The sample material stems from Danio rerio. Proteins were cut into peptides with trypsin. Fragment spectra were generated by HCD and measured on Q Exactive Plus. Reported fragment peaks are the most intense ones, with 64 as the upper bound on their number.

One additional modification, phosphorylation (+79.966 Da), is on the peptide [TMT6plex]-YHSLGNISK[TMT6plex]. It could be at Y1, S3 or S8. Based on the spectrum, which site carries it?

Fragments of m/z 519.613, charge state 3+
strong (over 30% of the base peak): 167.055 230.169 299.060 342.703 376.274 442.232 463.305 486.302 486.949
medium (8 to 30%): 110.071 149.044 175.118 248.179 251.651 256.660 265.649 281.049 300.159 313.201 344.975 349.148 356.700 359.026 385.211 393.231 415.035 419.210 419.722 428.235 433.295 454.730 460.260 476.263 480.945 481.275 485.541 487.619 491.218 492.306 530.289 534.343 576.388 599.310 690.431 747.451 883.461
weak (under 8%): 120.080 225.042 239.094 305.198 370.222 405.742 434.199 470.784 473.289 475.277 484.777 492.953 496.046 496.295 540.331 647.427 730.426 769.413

Looking at b2^2 at 265.649, b1 at 393.231 and b2 at 530.289, the match is with S3, not with Y1. There is a fit between y2 at 463.305, y3 at 576.388 and y5 at 747.451 and S3, and none between y2 at 463.305, y3 at 576.388 and y5 at 747.451 and S8. The modification is assigned to S3: [TMT6plex]-YHS[Phospho]LGNISK[TMT6plex].

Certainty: 99%
Assignments:
110.07 → imm H
230.17 → cleaved tag
265.65 → b2^2
300.16 → b3-H3PO4^2
349.15 → b3^2
356.70 → b4-H3PO4^2
376.27 → y1
385.21 → b5-H3PO4^2
393.23 → b1
434.20 → b5^2
442.23 → b6-H3PO4^2
463.31 → y2
486.95 → prec-H3PO4^3
491.22 → b6^2
530.29 → b2
576.39 → y3
599.31 → b3-H3PO4
690.43 → y4
730.43 → y5-NH3
747.45 → y5
769.41 → b5-H3PO4
883.46 → b6-H3PO4